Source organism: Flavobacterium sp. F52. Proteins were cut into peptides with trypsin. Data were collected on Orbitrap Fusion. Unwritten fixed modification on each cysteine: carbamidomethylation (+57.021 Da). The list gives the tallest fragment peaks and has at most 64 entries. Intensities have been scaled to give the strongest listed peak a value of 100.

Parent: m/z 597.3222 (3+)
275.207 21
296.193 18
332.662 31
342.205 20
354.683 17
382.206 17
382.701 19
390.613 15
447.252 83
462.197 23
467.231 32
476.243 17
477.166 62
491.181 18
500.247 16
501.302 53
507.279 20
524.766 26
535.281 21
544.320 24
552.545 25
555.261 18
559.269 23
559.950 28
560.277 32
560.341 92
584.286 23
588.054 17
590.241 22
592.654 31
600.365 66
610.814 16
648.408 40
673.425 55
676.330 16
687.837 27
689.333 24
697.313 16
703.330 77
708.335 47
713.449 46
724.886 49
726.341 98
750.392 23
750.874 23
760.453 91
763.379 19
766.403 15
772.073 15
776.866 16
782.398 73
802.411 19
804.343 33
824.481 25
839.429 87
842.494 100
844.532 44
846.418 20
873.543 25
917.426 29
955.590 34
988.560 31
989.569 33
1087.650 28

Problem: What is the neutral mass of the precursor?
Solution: The neutral mass is 1788.945 Da, from (m/z − 1.00728) × 3.

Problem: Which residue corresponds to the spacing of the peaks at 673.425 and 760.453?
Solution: The gap comes to 87.028. The residue that fits is serine (S), residue mass 87.032.

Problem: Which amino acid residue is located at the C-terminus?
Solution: K (lysine).

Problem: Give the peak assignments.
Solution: 275.21 y2 +KK, 447.25 y4 +GD, 560.34 y5 +I, 673.43 y6 +I, 760.45 y7 +S, 873.54 y8 +I, 988.56 y9 +D, 1087.65 y10 +V, 544.32 y10(2+), 724.89 y13(2+) +M(+15.99)DV, 782.40 y14(2+) +D, 342.21 b3 +LLD, 703.33 b6 +M(+15.99)DV, 802.41 b7 +V, 917.43 b8 +D, 477.17 int DM(+15.99)DV, 491.18 int LDM(+15.99)D, 989.57 y9+i

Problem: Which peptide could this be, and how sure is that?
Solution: LLDM(+15.99)DVVDISIIGDKK 0.99

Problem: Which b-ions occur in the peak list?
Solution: b3, b6, b7 and b8.

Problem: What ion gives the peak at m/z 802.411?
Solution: The ion b7 accounts for m/z 802.411: the first 7 residues (LLDMDVV), charge 1+.

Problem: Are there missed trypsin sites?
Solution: 1 altogether: after K15.

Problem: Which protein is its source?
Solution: Phosphate acetyltransferase (pta_1, A0AAC9CWQ4, Flavobacterium anhuiense), residues 405 to 420 (not unique: other genes encoding it, 3).